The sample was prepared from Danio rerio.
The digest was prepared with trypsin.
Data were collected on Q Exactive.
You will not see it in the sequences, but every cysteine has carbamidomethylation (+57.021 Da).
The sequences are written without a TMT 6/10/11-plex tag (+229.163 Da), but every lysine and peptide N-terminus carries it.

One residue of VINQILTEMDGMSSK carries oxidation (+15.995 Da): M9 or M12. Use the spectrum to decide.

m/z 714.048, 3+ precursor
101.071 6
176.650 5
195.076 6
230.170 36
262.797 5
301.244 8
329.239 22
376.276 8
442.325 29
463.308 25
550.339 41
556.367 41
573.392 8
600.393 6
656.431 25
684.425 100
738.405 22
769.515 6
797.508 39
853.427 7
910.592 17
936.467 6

Supporting ion data: y5 at 738.405 and y6 at 853.427. Fit: M9, not M12. The modification is on M9: VINQILTEM[Oxidation]DGMSSK.

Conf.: 99%
Explained peaks: 684.425 -> b4, 556.367 -> b3, 550.339 -> y3, 797.508 -> b5, 230.170 -> tag ion, 442.325 -> b2, 463.308 -> y2, 656.431 -> a4, 329.239 -> b1, 738.405 -> y5, 910.592 -> b6, 376.276 -> y1, 301.244 -> a1, 853.427 -> y6, 936.467 -> y7-CH4SO, 101.071 -> imm. Q, 769.515 -> a5